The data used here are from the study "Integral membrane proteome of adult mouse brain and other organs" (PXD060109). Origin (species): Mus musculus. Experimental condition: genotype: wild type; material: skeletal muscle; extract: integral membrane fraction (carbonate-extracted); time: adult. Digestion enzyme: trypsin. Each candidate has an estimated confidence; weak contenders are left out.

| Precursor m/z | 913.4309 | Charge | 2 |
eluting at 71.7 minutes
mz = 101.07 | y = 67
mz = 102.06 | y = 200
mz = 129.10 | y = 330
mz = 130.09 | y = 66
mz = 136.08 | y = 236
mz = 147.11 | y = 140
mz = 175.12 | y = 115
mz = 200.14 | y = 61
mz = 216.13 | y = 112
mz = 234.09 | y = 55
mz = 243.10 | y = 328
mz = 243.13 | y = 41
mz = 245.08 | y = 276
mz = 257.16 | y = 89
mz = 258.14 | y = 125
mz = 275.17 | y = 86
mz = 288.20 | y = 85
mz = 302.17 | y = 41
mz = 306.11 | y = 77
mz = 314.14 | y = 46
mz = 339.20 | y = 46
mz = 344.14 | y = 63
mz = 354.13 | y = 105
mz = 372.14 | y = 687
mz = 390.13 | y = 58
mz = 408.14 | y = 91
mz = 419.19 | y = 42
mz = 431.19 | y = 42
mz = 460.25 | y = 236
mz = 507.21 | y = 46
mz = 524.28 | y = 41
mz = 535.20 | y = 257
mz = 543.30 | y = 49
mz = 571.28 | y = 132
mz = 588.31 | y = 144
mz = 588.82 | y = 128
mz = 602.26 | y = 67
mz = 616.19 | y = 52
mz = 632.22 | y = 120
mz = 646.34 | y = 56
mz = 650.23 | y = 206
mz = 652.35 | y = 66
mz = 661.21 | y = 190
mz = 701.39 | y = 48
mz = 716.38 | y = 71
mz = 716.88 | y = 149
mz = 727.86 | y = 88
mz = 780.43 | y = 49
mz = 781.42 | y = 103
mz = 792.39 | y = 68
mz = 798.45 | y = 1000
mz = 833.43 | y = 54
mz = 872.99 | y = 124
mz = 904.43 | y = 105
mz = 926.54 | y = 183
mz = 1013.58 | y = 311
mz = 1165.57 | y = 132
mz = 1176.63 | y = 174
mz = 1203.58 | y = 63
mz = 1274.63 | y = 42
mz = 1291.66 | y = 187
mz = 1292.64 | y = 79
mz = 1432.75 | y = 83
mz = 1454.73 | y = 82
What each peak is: y1 (147.11); y2 (275.17); y4 (460.25); y5 (588.31); y6 (701.39); y7 (798.45); y8 (926.54); y9 (1013.58); y10 (1176.63); y10^2+ (588.82); y11 (1291.66); y11^2+ (646.34); y12 (1454.73); y12^2+ (727.86); y13^2+ (792.39); b2 (243.10); b3 (372.14); b4 (535.20); b5 (650.23); y1-18 (129.10); y1-17 (130.09); y2-18 (257.16); y2-17 (258.14); y5-17 (571.28); y7-17 (781.42); y11-17 (1274.63); b3-18 (354.13); b5-18 (632.22); a3 (344.14); a4 (507.21); prec-18^2+ (904.43); internal SK (216.13); internal DE (245.08); internal QGQ (314.14); internal PIQ (339.20); internal DEY-18 (390.13); internal DEY (408.14); internal PIQGQ (524.28); imm(Q) (101.07); imm(E) (102.06); imm(Y) (136.08)
Peptide candidates: {"[Formyl]-VDEYDYSKPIQGQQK": "85%"}
Theoretical neutral mass: 1824.8530 Da
Bonds covered: 12 of 14
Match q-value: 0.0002
Protein match: Succinate dehydrogenase [ubiquinone] flavoprotein subunit, mitochondrial (Sdha, Q8K2B3)
Residues: 601-615
Organism: Mus musculus
Precursor neutral mass: 1824.847 Da
Order not shown by the fragments: V1-D2, G12-Q13